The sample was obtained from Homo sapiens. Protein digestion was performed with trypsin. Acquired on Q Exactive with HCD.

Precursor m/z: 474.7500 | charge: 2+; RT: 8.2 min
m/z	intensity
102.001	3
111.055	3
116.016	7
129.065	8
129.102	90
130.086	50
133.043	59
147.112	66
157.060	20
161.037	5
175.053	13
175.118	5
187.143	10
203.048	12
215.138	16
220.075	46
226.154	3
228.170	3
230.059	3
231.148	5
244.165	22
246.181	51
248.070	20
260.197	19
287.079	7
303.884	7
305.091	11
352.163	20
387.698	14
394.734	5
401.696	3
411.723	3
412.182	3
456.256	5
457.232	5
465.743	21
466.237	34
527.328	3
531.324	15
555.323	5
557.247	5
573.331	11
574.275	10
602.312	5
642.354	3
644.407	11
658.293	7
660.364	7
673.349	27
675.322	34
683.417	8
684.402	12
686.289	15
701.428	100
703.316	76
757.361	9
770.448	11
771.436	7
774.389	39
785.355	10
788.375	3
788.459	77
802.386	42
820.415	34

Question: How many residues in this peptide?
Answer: Length: 8 residues.

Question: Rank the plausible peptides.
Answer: C(+57.02)SGIREVK
Chance of being right: 0.99

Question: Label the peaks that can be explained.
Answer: y1 at 147.11; y2 at 246.18; y4 at 531.32; y5 at 644.41; y6 at 701.43; y7 at 788.46; y7++ at 394.73; b2 at 248.07; b3 at 305.09; b5 at 574.28; b6 at 703.32; b6++ at 352.16; b7 at 802.39; b7++ at 401.70; y1-H2O at 129.10; y1-NH3 at 130.09; y2-H2O at 228.17; y6-H2O at 683.42; y6-NH3 at 684.40; y7-H2O at 770.45; y7-NH3 at 771.44; b2-H2O at 230.06; b3-H2O at 287.08; b5-NH3 at 557.25; b6-NH3 at 686.29; b7-NH3 at 785.36; a1 at 133.04; a2 at 220.08; a6 at 675.32; a7 at 774.39; prec-H2O++ at 465.74; prec-NH3++ at 466.24; internal GIRE at 456.26